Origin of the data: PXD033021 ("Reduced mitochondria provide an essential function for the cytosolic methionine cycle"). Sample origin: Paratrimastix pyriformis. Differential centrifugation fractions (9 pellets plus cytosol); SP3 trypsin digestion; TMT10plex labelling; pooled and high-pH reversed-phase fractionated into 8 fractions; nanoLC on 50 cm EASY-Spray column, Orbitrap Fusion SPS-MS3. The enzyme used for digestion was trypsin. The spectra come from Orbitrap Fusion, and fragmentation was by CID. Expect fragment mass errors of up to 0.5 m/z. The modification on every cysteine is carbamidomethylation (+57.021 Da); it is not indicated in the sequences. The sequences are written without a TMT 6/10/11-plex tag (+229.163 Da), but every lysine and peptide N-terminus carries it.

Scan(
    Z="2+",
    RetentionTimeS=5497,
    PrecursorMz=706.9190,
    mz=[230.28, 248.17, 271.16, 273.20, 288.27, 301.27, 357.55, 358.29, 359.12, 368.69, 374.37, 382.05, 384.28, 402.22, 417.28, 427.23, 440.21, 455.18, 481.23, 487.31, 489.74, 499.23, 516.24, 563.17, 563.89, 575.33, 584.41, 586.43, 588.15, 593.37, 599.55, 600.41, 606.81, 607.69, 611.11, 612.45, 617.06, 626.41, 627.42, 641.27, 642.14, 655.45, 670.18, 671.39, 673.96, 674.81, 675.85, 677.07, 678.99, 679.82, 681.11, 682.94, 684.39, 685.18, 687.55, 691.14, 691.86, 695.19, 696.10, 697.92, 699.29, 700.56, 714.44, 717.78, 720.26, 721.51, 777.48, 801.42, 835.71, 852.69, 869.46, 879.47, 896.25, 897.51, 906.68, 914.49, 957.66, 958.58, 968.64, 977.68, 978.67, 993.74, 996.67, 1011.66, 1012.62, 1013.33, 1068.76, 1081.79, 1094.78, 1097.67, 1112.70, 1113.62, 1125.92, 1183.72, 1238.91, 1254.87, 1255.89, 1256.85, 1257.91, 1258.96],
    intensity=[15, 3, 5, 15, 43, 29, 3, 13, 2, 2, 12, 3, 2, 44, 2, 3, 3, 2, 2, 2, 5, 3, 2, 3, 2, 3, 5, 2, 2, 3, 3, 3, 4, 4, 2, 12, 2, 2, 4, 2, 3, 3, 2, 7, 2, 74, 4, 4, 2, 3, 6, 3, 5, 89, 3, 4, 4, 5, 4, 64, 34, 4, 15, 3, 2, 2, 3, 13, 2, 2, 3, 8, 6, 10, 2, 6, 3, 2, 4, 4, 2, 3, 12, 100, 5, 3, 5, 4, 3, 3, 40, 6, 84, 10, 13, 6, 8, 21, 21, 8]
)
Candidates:
1. ATPLSPTVELR 99%
Mods: only the fixed ones | Molecular formula: C60[13C]4H110N15[15N]O19 | Calculated monoisotopic mass: 1411.8238 Da | Precursor mass error: -0.2 ppm | Explained intensity: 44% | Bond coverage: 9 of 10 | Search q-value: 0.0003 | From protein: DNA sliding clamp PCNA (PAPYR_8412, A0ABQ8UAP4) | Species: Paratrimastix pyriformis | Neutral mass: 1411.823 Da | Residues whose order the peaks leave open: P6-T7
Peak labels: 273.20 (a1); 288.27 (y2); 301.27 (b1); 374.37 (a2); 384.28 (b2-H2O); 402.22 (b2); 417.28 (y3); 584.41 (a4); 600.41 (y5-NH3); 612.45 (b4); 697.92 (parent-H2O^2); 714.44 (y6); 801.42 (y7); 879.47 (b7-H2O); 897.51 (b7); 914.49 (y8); 968.64 (a8); 996.67 (b8); 1011.66 (y9); 1012.62 (y9+i); 1097.67 (a9); 1112.70 (y10); 1113.62 (y10+i); 1238.91 (b10)